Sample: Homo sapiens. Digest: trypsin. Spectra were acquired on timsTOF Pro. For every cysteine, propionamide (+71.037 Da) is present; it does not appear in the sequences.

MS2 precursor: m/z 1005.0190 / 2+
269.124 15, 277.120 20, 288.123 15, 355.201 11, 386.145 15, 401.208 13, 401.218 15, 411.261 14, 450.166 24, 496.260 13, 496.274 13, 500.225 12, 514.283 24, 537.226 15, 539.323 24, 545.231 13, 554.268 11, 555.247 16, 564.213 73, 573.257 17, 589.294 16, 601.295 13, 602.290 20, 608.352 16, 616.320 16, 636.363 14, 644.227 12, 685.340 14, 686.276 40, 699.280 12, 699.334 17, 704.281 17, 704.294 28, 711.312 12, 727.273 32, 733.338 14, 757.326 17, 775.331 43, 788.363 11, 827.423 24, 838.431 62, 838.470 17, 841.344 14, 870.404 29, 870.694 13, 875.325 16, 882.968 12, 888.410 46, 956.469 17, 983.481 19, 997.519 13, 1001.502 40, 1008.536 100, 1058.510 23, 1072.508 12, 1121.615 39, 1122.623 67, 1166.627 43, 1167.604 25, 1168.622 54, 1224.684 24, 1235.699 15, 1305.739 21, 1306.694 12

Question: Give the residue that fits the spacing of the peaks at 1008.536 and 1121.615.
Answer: Spacing 113.079 -> leucine or isoleucine (L/I), residue mass 113.084.

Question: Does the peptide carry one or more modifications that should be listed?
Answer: No modifications to list.

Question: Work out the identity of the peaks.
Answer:
- b3, 288.123
- b4, 401.208
- y9-NH3++, 496.260
- b6-H2O, 555.247
- b6, 573.257
- y5, 608.352
- b7-H2O, 686.276
- b7, 704.294
- b8-H2O, 757.326
- b8, 775.331
- y7, 838.431
- b9-H2O, 870.404
- b9, 888.410
- b10-H2O, 983.481
- b10, 1001.502
- y9, 1008.536
- b11, 1058.510
- y10, 1121.615
- y12, 1305.739

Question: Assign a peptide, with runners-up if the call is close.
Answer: EGTIGDMAILGITESFQVK, 99%

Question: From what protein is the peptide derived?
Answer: T-complex protein 1 subunit beta (CCT2, P78371), residues 482 to 500.

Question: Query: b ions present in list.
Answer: b3, b4, b6, b7, b8, b9, b10 and b11.

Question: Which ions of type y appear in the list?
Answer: y5, y7, y9, y10 and y12.

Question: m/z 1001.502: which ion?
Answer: You are looking at b10 at m/z 1001.502, which corresponds to the first 10 residues (EGTIGDMAIL), charge 1+.